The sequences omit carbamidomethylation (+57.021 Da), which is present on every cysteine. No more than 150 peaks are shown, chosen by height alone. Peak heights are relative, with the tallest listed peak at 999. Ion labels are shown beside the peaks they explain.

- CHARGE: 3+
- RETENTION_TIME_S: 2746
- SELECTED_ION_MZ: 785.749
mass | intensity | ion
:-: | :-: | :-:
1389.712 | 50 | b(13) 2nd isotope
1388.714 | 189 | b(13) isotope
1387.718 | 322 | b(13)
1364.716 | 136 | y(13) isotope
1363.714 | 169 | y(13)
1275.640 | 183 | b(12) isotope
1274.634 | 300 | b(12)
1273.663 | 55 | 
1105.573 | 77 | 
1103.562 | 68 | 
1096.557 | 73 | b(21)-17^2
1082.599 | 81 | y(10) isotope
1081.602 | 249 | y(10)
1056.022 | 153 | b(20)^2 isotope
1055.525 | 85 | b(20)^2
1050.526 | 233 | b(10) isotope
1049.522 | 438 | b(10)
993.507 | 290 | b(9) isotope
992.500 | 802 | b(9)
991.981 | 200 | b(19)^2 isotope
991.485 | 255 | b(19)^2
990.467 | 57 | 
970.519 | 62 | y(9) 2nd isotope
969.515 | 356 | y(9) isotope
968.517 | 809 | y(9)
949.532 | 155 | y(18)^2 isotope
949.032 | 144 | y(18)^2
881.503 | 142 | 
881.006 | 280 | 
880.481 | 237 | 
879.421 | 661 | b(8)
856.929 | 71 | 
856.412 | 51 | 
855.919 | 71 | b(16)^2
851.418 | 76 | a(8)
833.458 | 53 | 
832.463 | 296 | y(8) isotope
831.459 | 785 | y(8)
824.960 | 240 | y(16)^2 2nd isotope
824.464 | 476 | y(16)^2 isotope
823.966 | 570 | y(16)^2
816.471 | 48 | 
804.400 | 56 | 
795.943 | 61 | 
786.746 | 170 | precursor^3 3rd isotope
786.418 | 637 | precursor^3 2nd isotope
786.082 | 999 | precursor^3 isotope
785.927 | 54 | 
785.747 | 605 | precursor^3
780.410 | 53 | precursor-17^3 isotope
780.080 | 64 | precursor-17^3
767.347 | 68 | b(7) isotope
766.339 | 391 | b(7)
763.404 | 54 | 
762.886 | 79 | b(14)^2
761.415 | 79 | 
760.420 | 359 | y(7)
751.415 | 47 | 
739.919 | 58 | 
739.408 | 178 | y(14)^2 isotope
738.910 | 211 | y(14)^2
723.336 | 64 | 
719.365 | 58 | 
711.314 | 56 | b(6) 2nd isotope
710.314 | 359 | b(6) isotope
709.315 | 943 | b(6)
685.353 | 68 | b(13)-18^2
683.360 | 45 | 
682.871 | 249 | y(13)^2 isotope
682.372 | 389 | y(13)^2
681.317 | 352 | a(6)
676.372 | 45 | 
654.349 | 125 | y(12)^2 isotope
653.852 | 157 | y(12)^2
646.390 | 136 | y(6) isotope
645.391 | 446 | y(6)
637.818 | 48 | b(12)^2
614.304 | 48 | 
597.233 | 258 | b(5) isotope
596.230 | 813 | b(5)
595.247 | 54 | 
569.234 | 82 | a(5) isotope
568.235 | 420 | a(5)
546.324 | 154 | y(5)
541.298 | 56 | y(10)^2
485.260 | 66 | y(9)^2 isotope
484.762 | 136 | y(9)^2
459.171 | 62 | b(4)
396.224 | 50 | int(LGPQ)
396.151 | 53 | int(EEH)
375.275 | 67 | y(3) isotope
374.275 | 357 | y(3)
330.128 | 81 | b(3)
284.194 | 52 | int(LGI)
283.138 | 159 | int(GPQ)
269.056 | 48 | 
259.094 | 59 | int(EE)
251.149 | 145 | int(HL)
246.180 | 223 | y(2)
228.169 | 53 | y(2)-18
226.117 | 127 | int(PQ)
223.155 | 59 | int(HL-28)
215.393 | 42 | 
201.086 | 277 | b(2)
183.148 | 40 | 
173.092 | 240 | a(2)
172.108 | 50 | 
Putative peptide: AEEEHLGILGPQLHADVGDKVK, confident
Monoisotopic mass: 2354.2230 Da | Intensity explained: 91% | Bond coverage: 17 of 21 | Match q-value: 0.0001 | Source protein: Ceruloplasmin (CP, P00450) | Position in protein: 800-821 | Organism: Homo sapiens | Measured neutral mass: 2354.225 Da

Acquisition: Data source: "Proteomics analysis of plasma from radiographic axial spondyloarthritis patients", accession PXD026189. Sample: Homo sapiens. The sample: material: depleted plasma; time: baseline; treatment: none (pre-treatment); clinical group: axial spondyloarthritis, non-responder. Digestion protease: trypsin. The mass spectrometer was Q Exactive HF.